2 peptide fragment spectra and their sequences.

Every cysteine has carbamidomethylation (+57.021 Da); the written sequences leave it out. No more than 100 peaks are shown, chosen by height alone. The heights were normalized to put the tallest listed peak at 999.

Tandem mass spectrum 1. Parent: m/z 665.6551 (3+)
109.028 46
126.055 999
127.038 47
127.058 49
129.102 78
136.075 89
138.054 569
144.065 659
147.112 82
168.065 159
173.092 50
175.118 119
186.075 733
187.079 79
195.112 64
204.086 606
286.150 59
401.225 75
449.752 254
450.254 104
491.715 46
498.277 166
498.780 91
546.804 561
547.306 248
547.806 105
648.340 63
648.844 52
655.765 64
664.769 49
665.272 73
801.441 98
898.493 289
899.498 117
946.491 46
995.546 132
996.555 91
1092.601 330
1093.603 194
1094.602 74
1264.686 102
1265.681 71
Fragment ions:
- y1 +K, 147.112
- y8, 801.441
- y8^2, 401.225
- y9 +P, 898.493
- y9^2, 449.752
- y10 +P, 995.546
- y10^2, 498.277
- y11 +P, 1092.601
- y11^2, 546.804
- b2 +TA, 173.092
- y1-H2O, 129.102
- HexNAc fragment, 138.054
- HexNAc fragment, 144.065
- HexNAc-2H2O, 168.065
- HexNAc-H2O, 186.075
- HexNAc, 204.086
- Y0, 1264.686
- int PP, 195.112
- HexNAc-H2O 13C, 187.079
- y9^2 13C, 450.254
- y10^2 13C, 498.780
- y11^2 13C, 547.306
- y11^2 13C2, 547.806
- y9 13C, 899.498
- y10 13C, 996.555
- y11 13C, 1093.603
- y11 13C2, 1094.602
- Y0 13C, 1265.681
ID: TAPPPPGASQTIK + O-linked sugar of composition HexNAc2Hex2 (+730.264 Da) (site open)
Probability correct: 90%

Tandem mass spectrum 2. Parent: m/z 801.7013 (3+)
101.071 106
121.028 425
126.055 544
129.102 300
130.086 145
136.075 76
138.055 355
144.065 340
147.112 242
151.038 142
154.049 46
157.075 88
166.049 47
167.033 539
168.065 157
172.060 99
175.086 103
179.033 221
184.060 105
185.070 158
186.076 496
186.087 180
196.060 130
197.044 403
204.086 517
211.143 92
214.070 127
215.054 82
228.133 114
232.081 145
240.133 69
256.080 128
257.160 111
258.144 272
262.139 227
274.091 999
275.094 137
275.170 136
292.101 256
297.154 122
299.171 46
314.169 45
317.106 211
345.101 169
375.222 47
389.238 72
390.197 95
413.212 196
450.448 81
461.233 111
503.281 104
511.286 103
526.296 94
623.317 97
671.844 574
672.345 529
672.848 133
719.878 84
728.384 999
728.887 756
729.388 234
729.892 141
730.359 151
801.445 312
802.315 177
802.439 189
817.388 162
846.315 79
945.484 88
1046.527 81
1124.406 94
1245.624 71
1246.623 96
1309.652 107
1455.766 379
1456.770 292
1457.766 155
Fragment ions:
- y1 +K, 147.112
- y2 +D, 262.139
- y3 +I, 375.222
- y6 +PEE, 730.359
- y7 +S, 817.388
- y8 +K, 945.484
- y9 +T, 1046.527
- y11 +AQ, 1245.624
- y11^2, 623.317
- y12^2 +P, 671.844
- b2 +IP, 211.143
- b5 +AQT, 511.286
- b12, 1309.652
- y1-H2O, 129.102
- y1-NH3, 130.086
- HexNAc fragment, 138.055
- HexNAc fragment, 144.065
- HexNAc-2H2O, 168.065
- HexNAc-H2O, 186.076
- HexNAc, 204.086
- NeuAc-H2O, 274.091
- NeuAc, 292.101
- Y0^2, 728.384
- Y0, 1455.766
- int PAQ, 297.154
- int PAQTK, 526.296
- imm Q, 101.071
- NeuAc-H2O 13C, 275.094
- y12^2 13C, 672.345
- y12^2 13C2, 672.848
- Y0^2 13C, 728.887
- Y0^2 13C2, 729.388
- Y0^2 13C3, 729.892
- y11 13C, 1246.623
- Y0 13C, 1456.770
- Y0 13C2, 1457.766
ID: IPAQTKSPEEIDK with O-linked sugar of composition HexNAc1Hex1NeuAc2 (+947.323 Da); the site is not settled
Probability correct: 90%

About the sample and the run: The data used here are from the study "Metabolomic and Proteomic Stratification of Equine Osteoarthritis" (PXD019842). Sample origin: Equus caballus. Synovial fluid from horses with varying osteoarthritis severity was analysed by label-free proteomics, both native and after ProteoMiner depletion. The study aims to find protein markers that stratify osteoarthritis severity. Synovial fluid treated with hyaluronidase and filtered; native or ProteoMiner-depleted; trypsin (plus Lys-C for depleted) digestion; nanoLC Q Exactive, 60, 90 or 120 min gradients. Proteins were proteolysed with trypsin. Analysis was carried out on Q Exactive.